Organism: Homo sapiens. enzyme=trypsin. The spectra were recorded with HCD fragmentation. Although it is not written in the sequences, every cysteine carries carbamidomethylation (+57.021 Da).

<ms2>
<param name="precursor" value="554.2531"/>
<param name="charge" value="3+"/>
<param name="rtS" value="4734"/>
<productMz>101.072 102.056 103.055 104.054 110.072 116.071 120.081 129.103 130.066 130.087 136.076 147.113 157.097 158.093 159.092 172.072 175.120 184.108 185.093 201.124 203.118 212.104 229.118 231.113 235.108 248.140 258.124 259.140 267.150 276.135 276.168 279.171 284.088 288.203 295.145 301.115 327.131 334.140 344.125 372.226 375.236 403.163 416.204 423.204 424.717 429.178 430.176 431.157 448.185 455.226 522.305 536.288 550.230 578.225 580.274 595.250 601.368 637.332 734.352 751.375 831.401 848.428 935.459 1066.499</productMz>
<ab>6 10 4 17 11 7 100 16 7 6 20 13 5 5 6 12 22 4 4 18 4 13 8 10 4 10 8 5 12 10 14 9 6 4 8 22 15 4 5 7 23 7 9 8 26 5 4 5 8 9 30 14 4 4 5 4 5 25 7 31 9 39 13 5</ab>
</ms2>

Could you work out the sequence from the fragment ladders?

The precursor is at m/z 554.2531, its charge is 3+, and its neutral mass is 1659.737 Da.

For the y series, read from the C-terminus and start from water plus a proton (19.018):
y1 175.120: +156.102 = R
y2 276.168: +101.048 = T
y3 375.236: +99.068 = V
y4 522.305: +147.069 = F
y5 637.332: +115.027 = D
y6 751.375: +114.043 = N
y7 848.428: +97.053 = P
y8 935.459: +87.031 = S
y9 1066.499: +131.040 = M
From the final y ion to the full peptide (MH+): 594.25 = unidentified residues

b-ion ladder, read starting at the N-terminus, from a single proton (1.007):
b2 172.072: +171.065 = a mass that would fit G + N
b3 301.115: +129.043 = E
b4 448.185: +147.070 = F
b5 595.250: +147.065 = F

Partial sequence: [171.065]EFFMSPNDFVTR.

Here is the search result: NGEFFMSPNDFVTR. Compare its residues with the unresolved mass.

171.065 Da is NG, whose residues add up to 171.064.
The whole peptide comes to 1659.735 Da, against 1659.737 measured.

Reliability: 0.99
Fragment assignments:
175.120  y1
276.168  y2
375.236  y3
522.305  y4
637.332  y5
751.375  y6
848.428  y7
424.717  y7^2
935.459  y8
1066.499  y9
172.072  b2
301.115  b3
448.185  b4
595.250  b5
158.093  y1-17
259.140  y2-17
734.352  y6-17
831.401  y7-17
416.204  y7-17^2
284.088  b3-17
430.176  b4-18
431.157  b4-17
578.225  b5-17
157.097  internal-SP-28
184.108  internal-PN-28
185.093  internal-SP
201.124  internal-VT
212.104  internal-PN
267.150  internal-FF-28
295.145  internal-FF
327.131  internal-PND
334.140  internal-GEF
102.056  immonium E
104.054  immonium M
120.081  immonium F